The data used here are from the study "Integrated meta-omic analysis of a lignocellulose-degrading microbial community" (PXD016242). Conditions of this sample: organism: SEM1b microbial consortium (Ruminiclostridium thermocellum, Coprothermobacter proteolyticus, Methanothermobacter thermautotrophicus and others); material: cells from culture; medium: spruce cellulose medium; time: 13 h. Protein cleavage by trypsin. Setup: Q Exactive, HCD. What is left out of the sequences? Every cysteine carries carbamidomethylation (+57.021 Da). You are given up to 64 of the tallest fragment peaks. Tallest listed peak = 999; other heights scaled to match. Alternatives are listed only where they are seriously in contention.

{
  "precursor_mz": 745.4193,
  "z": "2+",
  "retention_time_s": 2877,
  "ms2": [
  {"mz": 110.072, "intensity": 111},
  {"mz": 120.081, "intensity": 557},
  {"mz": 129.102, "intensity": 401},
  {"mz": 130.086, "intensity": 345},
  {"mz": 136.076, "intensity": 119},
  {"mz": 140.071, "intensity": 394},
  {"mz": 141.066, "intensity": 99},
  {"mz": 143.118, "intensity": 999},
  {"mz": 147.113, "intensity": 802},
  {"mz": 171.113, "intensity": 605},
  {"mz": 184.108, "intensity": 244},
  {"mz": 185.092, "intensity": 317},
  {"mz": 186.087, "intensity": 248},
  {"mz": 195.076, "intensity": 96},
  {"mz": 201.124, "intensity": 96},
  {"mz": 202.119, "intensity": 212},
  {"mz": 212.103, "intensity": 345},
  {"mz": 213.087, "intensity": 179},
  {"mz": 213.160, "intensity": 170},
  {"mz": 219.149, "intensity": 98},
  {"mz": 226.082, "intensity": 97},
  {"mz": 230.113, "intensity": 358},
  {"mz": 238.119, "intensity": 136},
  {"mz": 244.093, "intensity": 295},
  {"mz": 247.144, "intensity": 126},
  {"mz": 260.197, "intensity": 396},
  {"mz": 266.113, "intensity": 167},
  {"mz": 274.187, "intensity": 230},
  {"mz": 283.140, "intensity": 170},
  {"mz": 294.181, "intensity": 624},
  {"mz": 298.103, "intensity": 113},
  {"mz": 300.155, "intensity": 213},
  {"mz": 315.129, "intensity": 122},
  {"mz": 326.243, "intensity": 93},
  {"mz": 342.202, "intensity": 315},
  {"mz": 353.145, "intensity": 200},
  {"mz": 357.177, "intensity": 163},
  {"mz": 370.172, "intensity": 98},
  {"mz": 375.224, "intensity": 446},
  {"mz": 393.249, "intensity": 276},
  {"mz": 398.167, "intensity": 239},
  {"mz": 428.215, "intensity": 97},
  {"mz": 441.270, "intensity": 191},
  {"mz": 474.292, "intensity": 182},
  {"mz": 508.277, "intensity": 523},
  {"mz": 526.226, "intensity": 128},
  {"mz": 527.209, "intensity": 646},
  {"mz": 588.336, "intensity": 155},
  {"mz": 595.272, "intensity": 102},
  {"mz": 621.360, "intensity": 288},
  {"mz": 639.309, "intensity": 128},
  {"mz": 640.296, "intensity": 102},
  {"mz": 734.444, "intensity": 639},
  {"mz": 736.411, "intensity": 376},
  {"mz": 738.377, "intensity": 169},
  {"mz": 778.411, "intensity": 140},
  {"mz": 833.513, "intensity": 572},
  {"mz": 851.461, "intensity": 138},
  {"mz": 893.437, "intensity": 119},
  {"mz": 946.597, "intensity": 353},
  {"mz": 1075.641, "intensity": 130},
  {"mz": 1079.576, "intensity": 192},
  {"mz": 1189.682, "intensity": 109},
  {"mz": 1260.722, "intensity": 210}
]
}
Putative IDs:
1. QTANELVLIDVFK | 0.99
Modified residues: none; Calculated monoisotopic mass: 1488.8188 Da; Error: +3.5 ppm; From protein: L-lactate dehydrogenase (ldh, A3DCA4); Species: Acetivibrio thermocellus; Neutral mass: 1488.824 Da; Order taken from the database: Q1-T2
Annotated peaks: y1+ = 147.11 | b5-NH3+ = 527.21 | y6+ = 734.44 | y2+ = 294.18 | y7+ = 833.51 | imm F = 120.08 | y4+ = 508.28 | y1-H2O+ = 129.10 | prec-H2O++ = 736.41 | b2+ = 230.11 | y8+ = 946.60 | y1-NH3+ = 130.09 | b2-H2O+ = 212.10 | int. ELV = 342.20 | int. NE = 244.09 | y5+ = 621.36 | y3+ = 393.25 | int. AN = 186.09 | b4-NH3+ = 398.17 | a2+ = 202.12 | y11+ = 1260.72 | b10-H2O+ = 1079.58 | int. VLID = 441.27 | b2-NH3+ = 213.09 | int. LV = 213.16 | b3-H2O+ = 283.14 | b7-H2O+ = 738.38 | int. NEL = 357.18 | b8-H2O+ = 851.46 | y9+ = 1075.64 | b5-H2O+ = 526.23 | b6-H2O+ = 639.31 | int. VF = 247.14 | int. ANE = 315.13 | y10+ = 1189.68 | b6-NH3+ = 640.30 | int. VF-CO = 219.15 | int. ANEL = 428.22 | int. NE-H2O = 226.08 | int. LVL = 326.24